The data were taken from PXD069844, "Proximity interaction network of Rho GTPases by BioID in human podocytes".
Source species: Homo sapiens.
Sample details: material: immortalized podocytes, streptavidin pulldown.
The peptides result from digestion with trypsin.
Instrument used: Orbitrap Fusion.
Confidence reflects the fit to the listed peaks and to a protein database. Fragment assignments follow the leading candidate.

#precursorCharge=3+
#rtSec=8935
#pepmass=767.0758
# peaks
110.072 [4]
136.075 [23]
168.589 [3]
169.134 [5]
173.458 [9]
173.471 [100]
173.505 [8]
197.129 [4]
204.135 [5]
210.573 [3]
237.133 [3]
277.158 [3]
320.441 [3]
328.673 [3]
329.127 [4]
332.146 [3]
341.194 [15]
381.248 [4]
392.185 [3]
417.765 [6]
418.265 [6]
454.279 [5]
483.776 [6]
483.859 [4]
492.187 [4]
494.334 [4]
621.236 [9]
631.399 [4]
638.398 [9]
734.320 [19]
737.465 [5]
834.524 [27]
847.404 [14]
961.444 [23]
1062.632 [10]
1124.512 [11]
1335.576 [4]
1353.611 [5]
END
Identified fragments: 204.135 y2 +GK, 341.194 y3 +H, 454.279 y4 +I, 638.398 y6 +LA, 737.465 y7 +V, 834.524 y8 +P, 417.765 y8^2, 1062.632 y10 +DL, 329.127 b2 +(fo)-YH, 492.187 b3 +Y, 621.236 b4 +E, 734.320 b5 +L, 847.404 b6 +L, 961.444 b7 +N, 1124.512 b8 +Y, 1335.576 b10-NH3, 169.134 internal PV-CO, 197.129 internal PV, 277.158 internal YI, 381.248 internal PVLA, 392.185 internal YID, 494.334 internal PVLAI, 631.399 internal PVLAIH, 110.072 imm. H, 136.075 imm. Y, 418.265 y8^2 iso1
ID: (fo)-YHYELLNYIDLPVLAIHGK
Est. probability: 90%
Modifications: formylation on the N-terminus
Elemental formula: C110H163N25O29
Calculated monoisotopic mass: 2298.2049 Da
Precursor error: +0.3 ppm
Share of listed intensity explained: 61%
Cleavages seen: 14 of 18
Protein's organism: Homo sapiens
Observed mass: 2298.206 Da
Order not shown by the fragments: Y1-H2, D10-L11, L14-A15, G18-K19